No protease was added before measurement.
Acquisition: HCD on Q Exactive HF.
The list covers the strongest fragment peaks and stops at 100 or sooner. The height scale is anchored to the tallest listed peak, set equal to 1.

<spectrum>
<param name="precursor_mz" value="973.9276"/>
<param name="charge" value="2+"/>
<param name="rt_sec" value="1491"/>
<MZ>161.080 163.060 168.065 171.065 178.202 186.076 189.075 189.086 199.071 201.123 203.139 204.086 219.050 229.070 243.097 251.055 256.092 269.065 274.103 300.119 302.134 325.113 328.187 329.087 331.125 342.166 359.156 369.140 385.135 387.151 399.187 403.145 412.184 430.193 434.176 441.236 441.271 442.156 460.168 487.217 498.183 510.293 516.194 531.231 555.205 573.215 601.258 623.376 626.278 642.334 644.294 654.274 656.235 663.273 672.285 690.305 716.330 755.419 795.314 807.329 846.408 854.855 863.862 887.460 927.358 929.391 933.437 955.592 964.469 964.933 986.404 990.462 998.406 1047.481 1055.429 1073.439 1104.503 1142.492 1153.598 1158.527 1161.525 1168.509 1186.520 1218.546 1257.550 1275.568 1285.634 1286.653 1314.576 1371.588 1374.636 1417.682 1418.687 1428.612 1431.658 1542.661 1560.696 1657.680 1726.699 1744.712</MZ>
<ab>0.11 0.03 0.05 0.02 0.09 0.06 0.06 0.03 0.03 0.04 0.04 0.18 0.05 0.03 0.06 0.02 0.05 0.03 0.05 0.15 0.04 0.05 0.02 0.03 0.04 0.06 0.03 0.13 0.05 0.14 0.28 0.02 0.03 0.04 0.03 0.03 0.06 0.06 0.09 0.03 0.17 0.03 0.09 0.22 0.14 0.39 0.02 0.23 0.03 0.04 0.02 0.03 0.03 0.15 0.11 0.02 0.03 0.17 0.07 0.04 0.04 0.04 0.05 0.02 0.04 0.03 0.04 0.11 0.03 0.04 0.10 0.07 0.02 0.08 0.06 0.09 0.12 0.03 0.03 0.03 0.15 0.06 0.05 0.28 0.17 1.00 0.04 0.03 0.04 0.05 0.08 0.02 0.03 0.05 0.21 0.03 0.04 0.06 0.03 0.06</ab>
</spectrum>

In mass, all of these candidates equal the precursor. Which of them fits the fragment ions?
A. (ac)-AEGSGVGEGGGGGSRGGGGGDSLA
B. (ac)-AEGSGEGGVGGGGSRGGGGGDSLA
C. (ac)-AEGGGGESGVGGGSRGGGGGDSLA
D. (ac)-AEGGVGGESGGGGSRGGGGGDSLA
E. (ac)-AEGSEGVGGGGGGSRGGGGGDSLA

Final answer: E, (ac)-AEGSEGVGGGGGGSRGGGGGDSLA.

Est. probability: 99%
Fragment ions: internal-SL 201.123, y2+ 203.139, b2+ 243.097, internal-EGS-H2O 256.092, internal-EGS 274.103, b3+ 300.119, internal-GSEG 331.125, a4+ 359.156, b4-H2O+ 369.140, b4+ 387.151, internal-EGSE 403.145, y12-NH3++ 487.217, b5-H2O+ 498.183, b5+ 516.194, b6-H2O+ 555.205, b6+ 573.215, y16-NH3++ 601.258, b7-H2O+ 654.274, b7+ 672.285, y9+ 690.305, y19++ 716.330, y10+ 846.408, b22-H2O++ 863.862, y11+ 933.437, y12+ 990.462, y13+ 1047.481, y14+ 1104.503, y15+ 1161.525, y16+ 1218.546, b15+ 1257.550, y17+ 1275.568, b16+ 1314.576, b17+ 1371.588, y18+ 1374.636, b18+ 1428.612, y19+ 1431.658, b20+ 1542.661, y20+ 1560.696, b21+ 1657.680, b22-H2O+ 1726.699, b22+ 1744.712